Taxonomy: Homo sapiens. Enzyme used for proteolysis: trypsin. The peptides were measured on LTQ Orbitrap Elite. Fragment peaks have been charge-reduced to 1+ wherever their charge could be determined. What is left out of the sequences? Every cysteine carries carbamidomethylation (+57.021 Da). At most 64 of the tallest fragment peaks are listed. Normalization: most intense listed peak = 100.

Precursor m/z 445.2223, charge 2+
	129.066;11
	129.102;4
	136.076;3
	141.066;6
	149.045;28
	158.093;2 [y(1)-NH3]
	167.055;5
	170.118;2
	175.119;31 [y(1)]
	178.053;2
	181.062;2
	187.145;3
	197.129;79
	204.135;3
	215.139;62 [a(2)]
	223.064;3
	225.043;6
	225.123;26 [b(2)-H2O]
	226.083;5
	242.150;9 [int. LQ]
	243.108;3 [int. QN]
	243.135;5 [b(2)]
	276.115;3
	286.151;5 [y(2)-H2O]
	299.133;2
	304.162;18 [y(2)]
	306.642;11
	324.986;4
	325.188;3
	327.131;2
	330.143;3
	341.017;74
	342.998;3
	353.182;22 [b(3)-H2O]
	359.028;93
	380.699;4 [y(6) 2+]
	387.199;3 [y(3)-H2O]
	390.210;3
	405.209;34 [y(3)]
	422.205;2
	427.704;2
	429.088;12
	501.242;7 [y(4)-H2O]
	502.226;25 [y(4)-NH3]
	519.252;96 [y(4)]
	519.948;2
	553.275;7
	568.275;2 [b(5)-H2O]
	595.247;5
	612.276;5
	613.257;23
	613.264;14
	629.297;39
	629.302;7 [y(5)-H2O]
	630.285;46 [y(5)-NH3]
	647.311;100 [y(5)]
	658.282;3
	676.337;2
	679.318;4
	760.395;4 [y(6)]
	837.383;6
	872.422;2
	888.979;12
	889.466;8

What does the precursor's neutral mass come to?
Evaluating 2 × (m/z − 1.00728) gives 888.430 Da.

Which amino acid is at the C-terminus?
R, arginine.

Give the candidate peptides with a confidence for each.
ELQNTER, probability 99%

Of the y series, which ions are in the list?
y1, y2, y3, y4, y5 and y6.